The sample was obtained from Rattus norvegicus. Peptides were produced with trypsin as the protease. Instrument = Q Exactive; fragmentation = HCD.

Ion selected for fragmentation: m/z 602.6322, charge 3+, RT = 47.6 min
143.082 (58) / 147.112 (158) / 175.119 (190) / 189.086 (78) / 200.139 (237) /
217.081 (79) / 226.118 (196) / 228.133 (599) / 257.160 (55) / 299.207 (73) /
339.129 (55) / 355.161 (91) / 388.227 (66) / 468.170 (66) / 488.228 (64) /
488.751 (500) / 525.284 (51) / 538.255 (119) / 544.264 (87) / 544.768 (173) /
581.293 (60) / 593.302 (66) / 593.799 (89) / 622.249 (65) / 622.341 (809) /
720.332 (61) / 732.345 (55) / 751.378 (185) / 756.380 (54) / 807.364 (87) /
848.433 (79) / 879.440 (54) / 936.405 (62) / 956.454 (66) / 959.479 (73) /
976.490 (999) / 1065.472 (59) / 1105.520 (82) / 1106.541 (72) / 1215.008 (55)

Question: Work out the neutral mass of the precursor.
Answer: Evaluating 3 × (m/z − 1.00728) gives 1804.875 Da.

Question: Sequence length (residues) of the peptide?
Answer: It contains 18 residues.

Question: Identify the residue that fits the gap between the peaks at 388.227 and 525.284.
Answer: It works out to 137.057, which fits histidine (H) (residue mass 137.059).

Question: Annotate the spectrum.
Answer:
- y(1) +R, 175.119
- y(4) +GGV, 388.227
- y(5) +H, 525.284
- y(6) +P, 622.341
- y(7) +E, 751.378
- y(8) +Q, 879.440
- y(9) +P, 976.490
- y(9)(2+), 488.751
- y(10) +E, 1105.520
- b(3) +GGL, 228.133
- y(2)-NH3, 257.160
- y(9)-NH3, 959.479
- y(10)-H2O(2+), 544.264
- y(10)-NH3(2+), 544.768
- b(17)-H2O(2+), 807.364
- a(3), 200.139
- internal-TS, 189.086
- internal-SE, 217.081
- internal-PQ, 226.118
- internal-EPQ, 355.161

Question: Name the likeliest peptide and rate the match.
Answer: GGLVGTSEEPQEPHGGVR, 99%

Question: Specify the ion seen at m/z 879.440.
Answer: At m/z 879.440 the ion is y(8), which denotes the last 8 residues (QEPHGGVR), charge 1+.